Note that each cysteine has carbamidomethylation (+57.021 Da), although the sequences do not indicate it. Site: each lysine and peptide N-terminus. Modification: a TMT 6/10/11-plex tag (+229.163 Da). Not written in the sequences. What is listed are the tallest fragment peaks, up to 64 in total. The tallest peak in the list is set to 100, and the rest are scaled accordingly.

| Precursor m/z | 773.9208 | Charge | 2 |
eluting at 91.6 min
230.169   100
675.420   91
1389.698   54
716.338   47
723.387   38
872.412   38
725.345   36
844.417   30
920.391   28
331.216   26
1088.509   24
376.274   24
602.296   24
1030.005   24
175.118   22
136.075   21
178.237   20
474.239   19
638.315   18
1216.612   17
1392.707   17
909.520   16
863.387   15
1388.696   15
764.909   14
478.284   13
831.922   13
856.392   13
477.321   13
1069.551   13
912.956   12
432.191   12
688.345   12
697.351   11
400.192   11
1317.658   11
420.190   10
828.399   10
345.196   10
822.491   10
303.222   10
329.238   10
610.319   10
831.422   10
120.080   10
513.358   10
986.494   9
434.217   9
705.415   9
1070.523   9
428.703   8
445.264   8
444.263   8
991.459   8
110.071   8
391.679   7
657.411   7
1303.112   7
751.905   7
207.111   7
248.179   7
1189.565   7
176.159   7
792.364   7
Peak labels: {"y1 +K": 376.274, "y2 +T": 477.321, "y4 +PT": 675.420, "y5 +F": 822.491, "y6 +S": 909.520, "y7 +C": 1069.551, "y8 +F": 1216.612, "b1 +T": 331.216, "b2 +F": 478.284, "b3 +C": 638.315, "b4 +S": 725.345, "b5 +F": 872.412, "y4-18": 657.411, "a1": 303.222, "a3": 610.319, "a4": 697.351, "a5": 844.417, "p-18^2": 764.909, "immonium F": 120.080, "tag ion": 230.169}
Match: TFCSFPTTK, high
Mods: only the fixed ones; Elemental formula: C65[13C]8H113N13[15N]2O19S; Theoretical neutral mass: 1545.8267 Da; Backbone bonds with an ion: 7 of 8; Residues the ladder does not order: P6-T7

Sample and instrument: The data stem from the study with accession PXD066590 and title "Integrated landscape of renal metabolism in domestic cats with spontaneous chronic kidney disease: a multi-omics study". Source organism: Felis catus. Experimental condition: material: kidney cortex. Proteins were subjected to digestion with trypsin. These spectra were measured on Orbitrap Fusion Lumos.